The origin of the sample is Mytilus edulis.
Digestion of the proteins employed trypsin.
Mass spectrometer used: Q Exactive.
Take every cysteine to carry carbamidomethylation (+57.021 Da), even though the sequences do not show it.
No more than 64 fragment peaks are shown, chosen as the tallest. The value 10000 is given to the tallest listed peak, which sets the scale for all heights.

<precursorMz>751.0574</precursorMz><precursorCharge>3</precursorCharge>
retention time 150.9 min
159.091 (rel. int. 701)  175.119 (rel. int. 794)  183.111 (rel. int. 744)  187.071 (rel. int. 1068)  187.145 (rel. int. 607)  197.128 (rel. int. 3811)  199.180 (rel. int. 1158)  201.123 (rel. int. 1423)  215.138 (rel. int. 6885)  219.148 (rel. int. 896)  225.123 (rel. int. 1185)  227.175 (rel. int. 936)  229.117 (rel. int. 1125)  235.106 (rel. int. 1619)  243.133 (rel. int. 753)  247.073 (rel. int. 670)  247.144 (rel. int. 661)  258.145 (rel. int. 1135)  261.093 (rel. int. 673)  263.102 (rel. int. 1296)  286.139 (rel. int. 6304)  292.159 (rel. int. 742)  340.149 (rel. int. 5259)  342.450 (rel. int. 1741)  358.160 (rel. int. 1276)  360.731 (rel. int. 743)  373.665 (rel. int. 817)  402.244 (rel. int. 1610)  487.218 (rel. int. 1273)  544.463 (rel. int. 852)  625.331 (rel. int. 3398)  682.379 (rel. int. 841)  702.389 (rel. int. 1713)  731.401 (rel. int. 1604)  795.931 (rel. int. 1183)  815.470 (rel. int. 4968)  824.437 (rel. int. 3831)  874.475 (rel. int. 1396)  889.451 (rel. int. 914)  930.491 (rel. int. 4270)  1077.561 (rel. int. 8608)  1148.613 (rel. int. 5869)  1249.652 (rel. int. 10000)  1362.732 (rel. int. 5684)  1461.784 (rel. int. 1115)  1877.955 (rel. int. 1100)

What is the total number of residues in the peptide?
20 amino acid residues.

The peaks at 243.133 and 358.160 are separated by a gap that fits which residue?
The gap comes to 115.027. The residue that fits is aspartate (D), residue mass 115.027.

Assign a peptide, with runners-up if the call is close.
ELDFVGEVITAFDLGKDQVR (confident)

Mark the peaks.
y1 = 175.12, int. GE = 187.07, int. LD-CO = 201.12, a2 = 215.14, int. FV-CO = 219.15, b2-H2O = 225.12, int. LD = 229.12, int. DF-CO = 235.11, b2 = 243.13, int. FV = 247.14, int. DF = 263.10, int. VGE = 286.14, b3-H2O = 340.15, b3 = 358.16, y3 = 402.24, b4-H2O = 487.22, y11++ = 625.33, y6 = 702.39, y13++ = 731.40, y14++ = 795.93, y7 = 815.47, y15++ = 824.44, y8 = 930.49, y9 = 1077.56, y10 = 1148.61, y11 = 1249.65, y12 = 1362.73, y13 = 1461.78

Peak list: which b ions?
b2 and b3.

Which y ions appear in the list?
y1, y3, y6, y7, y8, y9, y10, y11, y12, y13, y14 and y15.

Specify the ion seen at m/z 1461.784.
The signal at m/z 1461.784 corresponds to y13, namely the last 13 residues (VITAFDLGKDQVR), charge 1+.

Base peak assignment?
The m/z 1249.652 peak is y11, meaning the last 11 residues (TAFDLGKDQVR), charge 1+.